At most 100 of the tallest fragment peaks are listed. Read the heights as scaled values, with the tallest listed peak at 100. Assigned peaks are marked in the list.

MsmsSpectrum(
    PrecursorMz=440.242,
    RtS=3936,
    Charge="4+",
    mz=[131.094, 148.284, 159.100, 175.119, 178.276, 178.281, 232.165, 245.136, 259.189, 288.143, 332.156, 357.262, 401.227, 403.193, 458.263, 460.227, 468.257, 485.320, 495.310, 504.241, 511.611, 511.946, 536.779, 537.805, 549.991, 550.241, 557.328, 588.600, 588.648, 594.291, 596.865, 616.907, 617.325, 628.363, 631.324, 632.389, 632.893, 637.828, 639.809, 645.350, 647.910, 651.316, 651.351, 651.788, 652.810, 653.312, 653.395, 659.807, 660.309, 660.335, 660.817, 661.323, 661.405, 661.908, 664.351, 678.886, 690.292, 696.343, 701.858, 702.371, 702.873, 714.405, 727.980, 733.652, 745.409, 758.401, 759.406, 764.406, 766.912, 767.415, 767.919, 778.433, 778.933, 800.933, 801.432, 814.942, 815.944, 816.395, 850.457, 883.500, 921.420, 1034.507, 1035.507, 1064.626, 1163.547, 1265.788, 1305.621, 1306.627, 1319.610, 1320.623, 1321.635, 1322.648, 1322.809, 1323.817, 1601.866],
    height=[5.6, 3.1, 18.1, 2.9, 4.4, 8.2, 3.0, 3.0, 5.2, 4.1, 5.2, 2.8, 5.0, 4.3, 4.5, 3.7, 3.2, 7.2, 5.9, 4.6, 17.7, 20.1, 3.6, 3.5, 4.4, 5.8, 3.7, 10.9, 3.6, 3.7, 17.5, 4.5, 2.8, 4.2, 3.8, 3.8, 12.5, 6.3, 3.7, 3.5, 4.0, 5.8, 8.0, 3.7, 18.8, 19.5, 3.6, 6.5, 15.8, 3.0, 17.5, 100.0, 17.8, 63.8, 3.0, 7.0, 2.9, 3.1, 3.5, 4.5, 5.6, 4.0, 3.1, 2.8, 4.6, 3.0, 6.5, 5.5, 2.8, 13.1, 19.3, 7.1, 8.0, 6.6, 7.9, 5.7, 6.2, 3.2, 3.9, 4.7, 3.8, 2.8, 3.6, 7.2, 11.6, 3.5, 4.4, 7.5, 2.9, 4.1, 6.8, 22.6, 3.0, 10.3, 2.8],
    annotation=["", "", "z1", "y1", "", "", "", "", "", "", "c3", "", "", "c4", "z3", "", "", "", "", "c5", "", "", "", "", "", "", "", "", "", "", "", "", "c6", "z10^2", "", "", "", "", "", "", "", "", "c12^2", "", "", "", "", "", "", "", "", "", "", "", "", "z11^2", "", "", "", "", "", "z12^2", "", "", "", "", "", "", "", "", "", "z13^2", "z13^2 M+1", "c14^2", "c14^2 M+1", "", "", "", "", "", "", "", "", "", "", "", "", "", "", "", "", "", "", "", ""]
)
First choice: EGQATLKPPPQHLWR (prob. 90%)
Modified residues: none; Theoretical neutral mass: 1756.9373 Da; Intensity explained: 12%; Backbone bonds with an ion: 7 of 14; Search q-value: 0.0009; Species: Mus musculus; Residues whose order the peaks leave open: E1-G2, K7-H12, L13-W14

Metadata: Species: Mus musculus. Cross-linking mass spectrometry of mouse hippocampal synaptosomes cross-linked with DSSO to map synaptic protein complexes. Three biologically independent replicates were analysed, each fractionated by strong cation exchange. The sample: material: hippocampal synaptosomes; treatment: DSSO cross-linking. The proteins had been digested by trypsin. Setup: LTQ Orbitrap, ETD.